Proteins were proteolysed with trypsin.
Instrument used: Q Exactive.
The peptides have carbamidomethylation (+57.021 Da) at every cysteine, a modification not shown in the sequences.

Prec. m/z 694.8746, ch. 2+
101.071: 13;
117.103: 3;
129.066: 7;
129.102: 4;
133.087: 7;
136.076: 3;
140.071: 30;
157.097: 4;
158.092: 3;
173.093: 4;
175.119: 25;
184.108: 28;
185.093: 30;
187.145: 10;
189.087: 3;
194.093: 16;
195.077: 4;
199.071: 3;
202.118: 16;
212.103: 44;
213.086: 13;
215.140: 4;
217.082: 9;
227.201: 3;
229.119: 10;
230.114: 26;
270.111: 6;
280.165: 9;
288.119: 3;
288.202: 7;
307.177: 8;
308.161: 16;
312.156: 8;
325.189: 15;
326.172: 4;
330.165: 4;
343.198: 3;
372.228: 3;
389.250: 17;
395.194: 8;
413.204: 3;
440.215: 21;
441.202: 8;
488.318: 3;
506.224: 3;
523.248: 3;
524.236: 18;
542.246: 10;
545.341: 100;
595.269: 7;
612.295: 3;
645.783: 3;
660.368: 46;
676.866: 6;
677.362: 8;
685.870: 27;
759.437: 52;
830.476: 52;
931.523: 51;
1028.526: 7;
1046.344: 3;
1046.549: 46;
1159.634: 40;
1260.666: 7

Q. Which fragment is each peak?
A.
| m/z | ion |
|---|---|
| 175.119 | y1 +R |
| 288.202 | y2 +I |
| 389.250 | y3 +T |
| 488.318 | y4 +V |
| 545.341 | y5 +G |
| 660.368 | y6 +D |
| 759.437 | y7 +V |
| 830.476 | y8 +A |
| 931.523 | y9 +T |
| 1046.549 | y10 +D |
| 1159.634 | y11 +L |
| 230.114 | b2 +QT |
| 343.198 | b3 +L |
| 158.092 | y1-NH3 |
| 372.228 | y3-NH3 |
| 212.103 | b2-H2O |
| 213.086 | b2-NH3 |
| 325.189 | b3-H2O |
| 326.172 | b3-NH3 |
| 440.215 | b4-H2O |
| 441.202 | b4-NH3 |
| 542.246 | b5-NH3 |
| 612.295 | b6-H2O |
| 101.071 | a1 |
| 202.118 | a2 |
| 685.870 | precursor-H2O++ |
| 129.102 | int GV-CO |
| 157.097 | int GV |
| 173.093 | int TA |
| 187.145 | int TL-CO |
| 189.087 | int DT-CO |
| 199.071 | int DT-H2O |
| 215.140 | int TL |
| 217.082 | int DT |
| 229.119 | int LD |
| 288.119 | int DTA |
| 312.156 | int TLD-H2O |
| 330.165 | int TLD |

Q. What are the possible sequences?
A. QTLDTAVDGVTIR
Certainty: 99%